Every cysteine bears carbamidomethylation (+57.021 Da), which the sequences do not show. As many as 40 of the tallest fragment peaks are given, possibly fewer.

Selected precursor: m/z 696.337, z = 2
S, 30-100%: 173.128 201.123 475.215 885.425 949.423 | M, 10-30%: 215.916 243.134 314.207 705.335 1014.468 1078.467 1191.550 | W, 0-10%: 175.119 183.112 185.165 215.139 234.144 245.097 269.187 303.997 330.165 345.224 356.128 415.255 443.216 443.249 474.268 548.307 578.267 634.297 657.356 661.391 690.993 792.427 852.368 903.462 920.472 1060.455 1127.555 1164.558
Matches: {"TVIEPM(ox)ACEGLR": "very high, 99%"}
Intensity explained: 85%; Bonds covered: 9 of 11; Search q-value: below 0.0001; Source protein: Plasma membrane calcium-transporting ATPase 4 (ATP2B4, D3K0R6); Position in protein: 625-636; Species: Bos taurus; Precursor neutral mass: 1390.659 Da
Ions assigned: a2 173.128 | y1 175.119 | b2-H2O 183.112 | b2 201.123 | internal-IE-CO 215.139 | internal-IE 243.134 | internal-PM(ox) 245.097 | b3 314.207 | y3 345.224 | a4 415.255 | y8-CH4SO++ 443.216 | b4 443.249 | y4 474.268 | y8++ 475.215 | y5 634.297 | y6 705.335 | y7 852.368 | y8-CH4SO 885.425 | y8 949.423 | y9-CH4SO 1014.468 | y9-H2O 1060.455 | y9 1078.467 | y10-CH4SO 1127.555 | y10 1191.550
Likely co-fragmented peptide: EVDEQMLSVQSK/2 at m/z 696.84, with y2 234.144 | y5 548.307 | y6 661.391 | y7 792.427 | y10 1164.558

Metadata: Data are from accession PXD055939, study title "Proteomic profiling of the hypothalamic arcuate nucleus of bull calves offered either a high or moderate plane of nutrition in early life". Species sampled: Bos taurus. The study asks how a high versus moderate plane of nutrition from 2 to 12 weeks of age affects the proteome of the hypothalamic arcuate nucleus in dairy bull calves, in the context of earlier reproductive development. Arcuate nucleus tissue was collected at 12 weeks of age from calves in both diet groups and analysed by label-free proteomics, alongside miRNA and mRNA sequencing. For digestion, trypsin was used. Measured on Q Exactive HF (HCD).